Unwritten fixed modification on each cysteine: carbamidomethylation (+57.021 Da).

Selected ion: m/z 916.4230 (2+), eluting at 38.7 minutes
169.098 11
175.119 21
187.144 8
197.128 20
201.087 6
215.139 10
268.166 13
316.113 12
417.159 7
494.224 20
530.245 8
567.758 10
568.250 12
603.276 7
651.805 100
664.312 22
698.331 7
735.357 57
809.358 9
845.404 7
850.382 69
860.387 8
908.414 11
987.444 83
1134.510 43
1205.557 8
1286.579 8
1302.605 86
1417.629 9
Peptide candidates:
* LTAEDPAFHDAGGNFNR	99%
Modifications: none
Monoisotopic mass: 1830.8285 Da
Share of listed intensity explained: 96%
From protein: Parvulin-like PPIase (BruAb1_1145, Q57D00)
Position in protein: 118-134
Residues the ladder does not order: L1-T2, A3-E4, G12-N16
Labelled peaks: 169.10 int PA, 175.12 y1, 187.14 a2, 197.13 b2-H2O, 201.09 int AE, 215.14 b2, 268.17 b3-H2O, 316.11 int AED, 417.16 int TAED, 494.22 y9(2+), 530.25 b5, 567.76 y10(2+), 568.25 int PAFHD, 603.28 y11(2+), 651.81 y12(2+), 664.31 y6, 698.33 b7, 735.36 y7, 809.36 y15(2+), 845.40 b8, 850.38 y8, 987.44 y9, 1134.51 y10, 1205.56 y11, 1302.61 y12, 1417.63 y13

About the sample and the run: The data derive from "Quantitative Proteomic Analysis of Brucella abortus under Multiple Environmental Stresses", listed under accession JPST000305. The sample derives from Brucella abortus. Experimental condition: strain: 104-M; material: cells. Protease used: trypsin. Data acquired on Q Exactive.